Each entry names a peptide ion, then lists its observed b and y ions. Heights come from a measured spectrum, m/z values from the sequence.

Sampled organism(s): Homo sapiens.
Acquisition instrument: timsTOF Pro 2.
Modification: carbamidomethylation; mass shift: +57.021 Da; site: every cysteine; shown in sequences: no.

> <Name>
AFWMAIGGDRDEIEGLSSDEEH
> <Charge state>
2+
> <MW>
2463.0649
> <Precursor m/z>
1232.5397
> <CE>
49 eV
m/z;intensidad;asignación
285.119;999;y2
405.192;584;b3
414.162;245;y3
529.189;659;y4
536.233;490;b4
616.221;659;y5
703.253;716;y6
816.337;434;y7
873.358;452;y8
1244.528;434;y11
END

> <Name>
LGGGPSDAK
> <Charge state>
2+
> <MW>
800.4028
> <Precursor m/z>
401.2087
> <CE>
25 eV
m/z;intensidad;asignación
228.134;121;b3
285.156;27;b4
333.177;139;y3
420.209;50;y4
517.262;25;y5
574.283;181;y6
584.267;59;b7
631.305;230;y7
655.305;27;b8
688.326;999;y8
END

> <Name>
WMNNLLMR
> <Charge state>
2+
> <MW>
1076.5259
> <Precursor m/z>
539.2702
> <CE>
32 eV
m/z;intensidad;asignación
419.243;999;y3
432.170;863;b3
532.328;681;y4
646.370;379;y5
760.413;590;y6
891.454;182;y7
END

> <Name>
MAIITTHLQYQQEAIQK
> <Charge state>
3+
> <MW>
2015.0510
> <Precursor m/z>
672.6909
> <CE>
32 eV
m/z;intensidad;asignación
275.171;959;y2
316.169;460;b3
459.293;480;y4
588.335;739;y5
693.362;440;y11²⁺
716.394;539;y6
743.886;759;y12²⁺
768.407;999;b7
794.410;999;y13²⁺
844.452;440;y7
850.952;440;y14²⁺
907.494;959;y15²⁺
943.013;919;y16²⁺
1135.574;460;y9
END

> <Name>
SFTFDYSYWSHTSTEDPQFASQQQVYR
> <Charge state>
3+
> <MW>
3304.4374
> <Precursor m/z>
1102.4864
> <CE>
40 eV
m/z;intensidad;asignación
437.251;839;y3
693.368;714;y5
798.376;731;y13²⁺
821.426;999;y6
908.458;410;y7
979.496;214;y8
1011.409;214;b8
1090.448;749;b18²⁺
1254.623;535;y10
END

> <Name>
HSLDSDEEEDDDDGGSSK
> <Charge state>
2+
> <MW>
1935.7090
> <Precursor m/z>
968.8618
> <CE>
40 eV
m/z;intensidad;asignación
435.220;634;y5
540.241;980;b5
550.247;807;y6
655.268;672;b6
665.274;999;y7
1153.413;403;y11
1157.423;845;b10
END

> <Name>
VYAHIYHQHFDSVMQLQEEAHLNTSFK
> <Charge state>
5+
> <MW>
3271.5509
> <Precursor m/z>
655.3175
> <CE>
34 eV
m/z;intensidad;asignación
263.139;264;b2
294.181;304;y2
334.176;126;b3
381.213;459;y3
423.727;419;y7²⁺
459.246;390;y8²⁺
471.235;270;b4
482.261;224;y4
506.754;264;b8²⁺
523.767;138;y9²⁺
575.283;494;b9²⁺
584.319;281;b5
588.288;368;y10²⁺
596.304;333;y5
648.817;258;b10²⁺
652.318;299;y11²⁺
706.331;999;b11²⁺
708.859;218;y12²⁺
709.388;235;y6
747.382;132;b6
749.847;844;b12²⁺
772.889;241;y13²⁺
799.381;827;b13²⁺
838.409;264;y14²⁺
846.447;132;y7
864.901;350;b14²⁺
884.441;212;b7
887.943;218;y15²⁺
917.484;166;y8
928.930;299;b15²⁺
1046.526;132;y9
1149.559;258;b9
1175.569;57;y10
1296.627;57;b10
END

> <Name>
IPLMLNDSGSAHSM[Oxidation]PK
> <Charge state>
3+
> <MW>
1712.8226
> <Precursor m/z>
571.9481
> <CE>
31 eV
m/z;intensidad;asignación
244.166;585;y2
324.228;353;b3
387.184;548;y7²⁺
455.269;305;b4
478.233;353;y4
573.746;999;y11²⁺
630.288;341;y12²⁺
686.329;682;y6
695.808;560;y13²⁺
752.350;767;y14²⁺
917.415;439;y9
1259.568;158;y12
END

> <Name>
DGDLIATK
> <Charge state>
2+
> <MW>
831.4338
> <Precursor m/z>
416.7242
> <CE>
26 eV
m/z;intensidad;asignación
248.160;411;y2
288.083;839;b3
319.198;562;y3
401.167;109;b4
432.282;999;y4
545.366;428;y5
585.288;92;b6
660.393;361;y6
717.414;218;y7
END

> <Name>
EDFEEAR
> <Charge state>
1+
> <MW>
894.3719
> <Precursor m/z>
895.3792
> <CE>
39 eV
m/z;intensidad;asignación
245.077;684;b2
375.199;391;y3
392.145;630;b3
504.241;956;y4
521.188;999;b4
650.230;782;b5
651.310;489;y5
721.268;304;b6
766.337;380;y6
END